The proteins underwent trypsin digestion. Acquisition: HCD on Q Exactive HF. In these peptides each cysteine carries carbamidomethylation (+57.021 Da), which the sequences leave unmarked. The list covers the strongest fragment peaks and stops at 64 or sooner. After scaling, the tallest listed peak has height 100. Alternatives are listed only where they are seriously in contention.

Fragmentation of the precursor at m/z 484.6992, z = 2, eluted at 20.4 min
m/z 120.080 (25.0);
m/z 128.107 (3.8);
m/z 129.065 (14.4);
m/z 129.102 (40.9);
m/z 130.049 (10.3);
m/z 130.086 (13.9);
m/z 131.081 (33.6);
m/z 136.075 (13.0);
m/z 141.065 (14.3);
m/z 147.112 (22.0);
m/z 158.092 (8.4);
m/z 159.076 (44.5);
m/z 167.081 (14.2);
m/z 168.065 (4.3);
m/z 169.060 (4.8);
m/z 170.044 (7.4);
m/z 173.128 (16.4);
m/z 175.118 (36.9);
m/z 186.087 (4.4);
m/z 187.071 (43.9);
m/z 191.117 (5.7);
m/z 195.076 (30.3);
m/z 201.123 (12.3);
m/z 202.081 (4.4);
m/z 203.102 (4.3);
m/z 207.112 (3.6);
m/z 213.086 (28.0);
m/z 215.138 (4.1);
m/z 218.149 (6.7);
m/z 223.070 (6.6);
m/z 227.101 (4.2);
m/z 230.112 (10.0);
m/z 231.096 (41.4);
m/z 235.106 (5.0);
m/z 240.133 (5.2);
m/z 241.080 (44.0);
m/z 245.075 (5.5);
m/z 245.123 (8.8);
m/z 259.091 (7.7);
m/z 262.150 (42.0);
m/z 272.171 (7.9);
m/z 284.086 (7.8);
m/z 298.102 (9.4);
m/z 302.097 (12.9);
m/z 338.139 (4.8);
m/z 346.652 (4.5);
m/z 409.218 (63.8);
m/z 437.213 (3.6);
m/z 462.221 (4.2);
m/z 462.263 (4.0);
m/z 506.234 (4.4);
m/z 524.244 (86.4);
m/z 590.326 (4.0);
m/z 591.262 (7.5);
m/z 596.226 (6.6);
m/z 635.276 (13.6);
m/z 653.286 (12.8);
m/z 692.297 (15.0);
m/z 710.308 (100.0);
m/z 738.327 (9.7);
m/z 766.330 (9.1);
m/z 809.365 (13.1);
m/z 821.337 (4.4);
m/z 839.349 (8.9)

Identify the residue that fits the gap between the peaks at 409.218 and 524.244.
Delta = 115.026; match: aspartate (D) (residue mass 115.027).

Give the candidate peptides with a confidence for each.
EEGEDFSR
Reliability: 99%

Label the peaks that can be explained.
y6 710.308, y4 524.244, y3 409.218, int. EG-CO 159.076, b2-H2O 241.080, int. EG 187.071, y2 262.150, a2 231.096, y1 175.118, imm. F 120.080, y6-H2O 692.297, y5-H2O 635.276, int. GED 302.097, y5 653.286, b3-H2O 298.102, y7 839.349, y2-NH3 245.123, y1-NH3 158.092, int. GED-H2O 284.086, b2 259.091, int. ED 245.075, int. FS 235.106, int. EG-H2O 169.060, y6-H2O^2+ 346.652, y4-H2O 506.234, y7-H2O 821.337, int. FS-CO 207.112

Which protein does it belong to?
Histidine rich calcium binding protein (Hrc, G5E8J6), residues 75 to 82.

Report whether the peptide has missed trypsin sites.
No site was missed.